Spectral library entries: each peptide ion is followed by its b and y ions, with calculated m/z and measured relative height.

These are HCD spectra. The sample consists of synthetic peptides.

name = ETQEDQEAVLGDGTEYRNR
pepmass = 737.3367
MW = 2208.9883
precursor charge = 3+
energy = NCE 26
m/z (Th),rel_int,annotation
175.119,0.02,y1
231.098,0.10,b2
359.156,0.12,b3
448.223,0.17,y7++
488.199,0.06,b4
505.736,0.03,y8++
534.247,0.25,y9++
590.789,0.30,y10++
603.226,0.06,b5
640.323,0.21,y11++
675.842,0.50,y12++
740.363,0.45,y13++
804.392,0.44,y14++
860.327,0.03,b7
861.906,1.00,y15++
895.438,0.08,y7
926.427,0.74,y16++
931.364,0.03,b8
1030.432,0.02,b9

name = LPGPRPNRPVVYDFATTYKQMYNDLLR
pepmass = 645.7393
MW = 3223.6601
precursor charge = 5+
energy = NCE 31
m/z (Th),rel_int,annotation
175.119,0.23,y1
211.144,0.25,b2
261.163,0.11,b5++
268.166,0.05,b3
288.203,0.15,y2
401.287,0.21,y3
487.937,0.07,b13+++
516.314,0.18,y4
590.811,0.17,y9++
592.357,0.05,b11++
630.357,0.37,y5
672.342,0.18,y10++
682.358,0.04,b18+++
722.866,0.16,y11++
731.402,1.00,b13++
732.415,0.35,b7
767.743,0.08,b20+++
773.390,0.30,y12++
793.420,0.22,y6
804.936,0.40,b14++
808.909,0.15,y13++
811.423,0.07,b21+++
840.454,0.19,b15++
924.461,0.22,y7
1023.034,0.06,b18++
1052.519,0.23,y8

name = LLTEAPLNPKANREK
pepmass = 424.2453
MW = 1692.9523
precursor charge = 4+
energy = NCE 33
m/z (Th),rel_int,annotation
147.113,0.06,y1
227.175,0.26,b2
276.155,0.01,y2
281.500,0.04,y7+++
309.172,0.02,y5++
319.514,0.01,y8+++
328.223,0.04,b3
373.219,0.11,y6++
389.560,0.39,y10+++
413.239,0.06,y11+++
421.746,0.58,y7++
432.257,0.02,y3
456.253,0.01,y12+++
457.266,0.02,b4
478.767,0.42,y8++
528.303,0.02,b5
535.309,0.20,y9++
546.299,0.10,y4
574.837,0.03,b11++
583.836,1.00,y10++
617.337,0.32,y5
619.354,0.66,y11++
625.356,0.01,b6
683.875,0.12,y12++
734.399,0.04,y13++
745.432,0.09,y6
842.484,0.54,y7
956.527,0.15,y8
1069.611,0.06,y9
1166.664,0.02,y10
1237.701,0.01,y11

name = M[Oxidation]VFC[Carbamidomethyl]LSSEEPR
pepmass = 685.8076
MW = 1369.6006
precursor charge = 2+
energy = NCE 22
m/z (Th),rel_int,annotation
175.119,0.01,y1
247.111,0.49,b2
272.172,0.27,y2
394.180,0.33,b3
401.214,0.11,y3
489.221,0.02,y8++
530.257,0.07,y4
554.210,0.12,b4
562.756,0.15,y9++
612.290,0.01,y10++
617.289,0.24,y5
667.294,0.16,b5
704.321,0.56,y6
754.326,0.07,b6
817.405,0.29,y7
841.358,0.01,b7
970.401,0.04,b8
977.436,0.53,y8
1099.443,0.11,b9
1124.504,1.00,y9
1223.573,0.04,y10

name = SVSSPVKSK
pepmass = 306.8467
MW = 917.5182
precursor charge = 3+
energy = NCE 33
m/z (Th),rel_int,annotation
147.113,0.60,y1
187.108,0.27,b2
234.145,0.73,y2
279.684,1.00,y5++
323.200,0.08,y6++
343.198,0.13,b7++
362.240,0.87,y3
461.308,0.52,y4
558.361,0.80,y5
645.393,0.12,y6
732.425,0.10,y7

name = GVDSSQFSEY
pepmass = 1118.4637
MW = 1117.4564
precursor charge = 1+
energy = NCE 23
m/z (Th),rel_int,annotation
157.097,0.01,b2
272.124,0.03,b3
311.124,0.02,y2
359.156,0.07,b4
398.156,0.02,y3
446.188,0.07,b5
545.224,0.14,y4
574.247,0.48,b6
673.283,0.29,y5
721.315,1.00,b7
760.315,0.11,y6
808.347,0.49,b8
847.347,0.08,y7
937.390,0.82,b9
962.374,0.11,y8

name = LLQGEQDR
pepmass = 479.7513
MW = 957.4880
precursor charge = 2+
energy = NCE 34
m/z (Th),rel_int,annotation
175.119,1.00,y1
227.175,0.25,b2
290.146,0.12,y2
366.667,0.12,y6++
418.204,0.16,y3
547.247,0.15,y4
604.269,0.72,y5
732.327,0.97,y6
845.411,0.14,y7